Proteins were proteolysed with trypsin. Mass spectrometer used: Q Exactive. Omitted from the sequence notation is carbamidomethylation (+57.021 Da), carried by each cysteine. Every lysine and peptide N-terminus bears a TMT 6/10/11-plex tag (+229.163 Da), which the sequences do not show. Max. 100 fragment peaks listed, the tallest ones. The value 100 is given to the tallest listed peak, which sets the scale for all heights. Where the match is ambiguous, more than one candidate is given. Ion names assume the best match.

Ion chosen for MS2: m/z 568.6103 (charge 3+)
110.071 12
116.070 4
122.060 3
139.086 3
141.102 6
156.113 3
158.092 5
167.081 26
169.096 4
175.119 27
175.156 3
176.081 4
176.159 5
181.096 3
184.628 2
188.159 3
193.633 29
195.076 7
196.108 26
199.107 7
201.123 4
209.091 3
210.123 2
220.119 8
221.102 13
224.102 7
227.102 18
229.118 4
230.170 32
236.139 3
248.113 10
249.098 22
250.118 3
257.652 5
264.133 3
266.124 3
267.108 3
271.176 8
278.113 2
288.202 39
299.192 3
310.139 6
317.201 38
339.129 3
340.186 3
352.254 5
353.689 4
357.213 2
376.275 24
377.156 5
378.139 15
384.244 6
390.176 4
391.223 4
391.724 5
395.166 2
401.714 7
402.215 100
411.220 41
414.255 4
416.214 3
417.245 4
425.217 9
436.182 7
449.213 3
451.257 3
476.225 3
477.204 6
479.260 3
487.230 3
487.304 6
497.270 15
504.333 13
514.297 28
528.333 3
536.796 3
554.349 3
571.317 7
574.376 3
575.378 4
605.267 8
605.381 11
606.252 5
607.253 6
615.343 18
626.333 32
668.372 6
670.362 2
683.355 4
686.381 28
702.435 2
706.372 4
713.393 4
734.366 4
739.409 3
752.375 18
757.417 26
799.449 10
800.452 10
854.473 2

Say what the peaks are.
- y1-NH3, 158.092
- y1, 175.119
- whole tag, 230.170
- y4^2, 257.652
- y2-NH3, 271.176
- y2, 288.202
- internal-PPD, 310.139
- b1, 317.201
- internal-PEI, 340.186
- b2, 414.255
- y3, 417.245
- y4-NH3, 497.270
- y4, 514.297
- y5, 615.343
- b4, 626.333
- y6-H2O, 668.372
- b5, 683.355
- y6, 686.381
- y7-H2O, 739.409
- b6-H3PO4, 752.375
- y7, 757.417
- y8, 854.473

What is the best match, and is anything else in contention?
SPPDGS(+79.97)PAATPEIR (near certain)